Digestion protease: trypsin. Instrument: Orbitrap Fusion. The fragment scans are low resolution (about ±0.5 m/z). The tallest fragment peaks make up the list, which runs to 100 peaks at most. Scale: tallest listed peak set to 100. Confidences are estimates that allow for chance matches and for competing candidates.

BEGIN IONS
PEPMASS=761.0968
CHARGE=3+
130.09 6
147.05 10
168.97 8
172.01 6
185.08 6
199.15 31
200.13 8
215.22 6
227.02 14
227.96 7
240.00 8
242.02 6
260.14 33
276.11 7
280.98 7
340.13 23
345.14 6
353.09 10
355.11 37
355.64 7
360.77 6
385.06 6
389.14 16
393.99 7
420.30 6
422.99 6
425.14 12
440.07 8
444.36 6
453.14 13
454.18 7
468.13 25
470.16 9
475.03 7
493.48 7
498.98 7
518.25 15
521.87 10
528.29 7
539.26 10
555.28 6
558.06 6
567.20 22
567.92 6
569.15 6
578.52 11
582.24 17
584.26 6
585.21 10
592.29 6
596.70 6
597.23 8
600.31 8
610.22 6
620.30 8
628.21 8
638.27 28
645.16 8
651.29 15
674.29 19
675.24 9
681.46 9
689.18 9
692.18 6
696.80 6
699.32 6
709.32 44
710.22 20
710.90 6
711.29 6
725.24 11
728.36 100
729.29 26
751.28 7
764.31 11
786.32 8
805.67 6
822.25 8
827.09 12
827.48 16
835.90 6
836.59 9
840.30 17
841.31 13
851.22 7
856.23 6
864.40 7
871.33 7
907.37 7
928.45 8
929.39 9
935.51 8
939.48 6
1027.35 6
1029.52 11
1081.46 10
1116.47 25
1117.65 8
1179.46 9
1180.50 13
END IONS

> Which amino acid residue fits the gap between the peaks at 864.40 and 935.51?
A difference of 71.11 is observed; it matches alanine (A), residue mass 71.04.

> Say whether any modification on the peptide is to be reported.
The answer is no.

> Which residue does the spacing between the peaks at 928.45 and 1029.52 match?
The match is threonine (T): gap 101.07, residue mass 101.05.

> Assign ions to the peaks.
147.05 y1 +K; 276.11 y2 +E; 389.14 y3 +L; 518.25 y4 +E; 260.14 y4++; 728.36 y6 +PL; 827.48 y7 +V; 928.45 y8 +T; 1029.52 y9 +T; 1116.47 y10 +S; 674.29 y12++ +MV; 709.32 y13++ +A; 227.02 b2 +II; 453.14 b4 +PE; 864.40 b8; 935.51 b9 +A; 199.15 a2; 425.14 a4; 729.29 y6 isotope; 1117.65 y10 isotope

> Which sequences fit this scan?
IIPEQLVAAMVSTTVPLELEK
Probability: 99%
Also possible: none

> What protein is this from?
Iron-containing alcohol dehydrogenase (Tery_1022, Q117C6), residues 357 to 377.

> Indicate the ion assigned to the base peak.
That peak, m/z 728.36, is y6: the last 6 residues (PLELEK), charge 1+.

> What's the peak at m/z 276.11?
The signal at m/z 276.11 is annotated y2: the last 2 residues (EK), charge 1+.

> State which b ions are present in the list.
b2, b4, b8 and b9.